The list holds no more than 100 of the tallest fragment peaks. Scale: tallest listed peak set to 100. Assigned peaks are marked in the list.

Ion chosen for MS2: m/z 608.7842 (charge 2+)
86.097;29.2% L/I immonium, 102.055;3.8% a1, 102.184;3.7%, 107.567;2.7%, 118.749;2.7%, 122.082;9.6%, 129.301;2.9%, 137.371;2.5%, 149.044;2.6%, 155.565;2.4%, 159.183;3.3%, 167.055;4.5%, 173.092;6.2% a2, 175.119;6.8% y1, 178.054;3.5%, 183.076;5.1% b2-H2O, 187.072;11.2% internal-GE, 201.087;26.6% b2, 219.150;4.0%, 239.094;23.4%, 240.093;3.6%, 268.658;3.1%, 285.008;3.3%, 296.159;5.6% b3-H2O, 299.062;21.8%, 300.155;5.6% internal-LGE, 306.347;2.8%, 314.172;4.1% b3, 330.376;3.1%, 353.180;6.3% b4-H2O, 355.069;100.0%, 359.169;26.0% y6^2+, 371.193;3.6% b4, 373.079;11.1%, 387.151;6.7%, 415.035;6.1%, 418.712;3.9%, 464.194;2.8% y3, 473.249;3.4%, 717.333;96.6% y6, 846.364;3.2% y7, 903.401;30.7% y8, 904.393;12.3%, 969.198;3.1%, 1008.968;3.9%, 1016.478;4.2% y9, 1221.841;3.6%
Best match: EALGEPGVC[Carbamidomethyl]ER
Conf.: almost certain
Calculated monoisotopic mass: 1215.5554 Da
Precursor error: -1.3 ppm
Bond coverage: 6 of 10
From protein: Lipid-A-disaccharide synthase (lpxB, Q57310)
Protein's organism: Synechocystis sp.

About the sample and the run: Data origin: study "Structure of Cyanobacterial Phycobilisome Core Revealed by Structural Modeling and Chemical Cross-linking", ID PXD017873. Material from Synechocystis sp. PCC 6803 substr. GT-S was analysed. Sample details: treatment: BS3 chemical cross-linking. The digestion used trypsin. Source instrument: Q Exactive HF.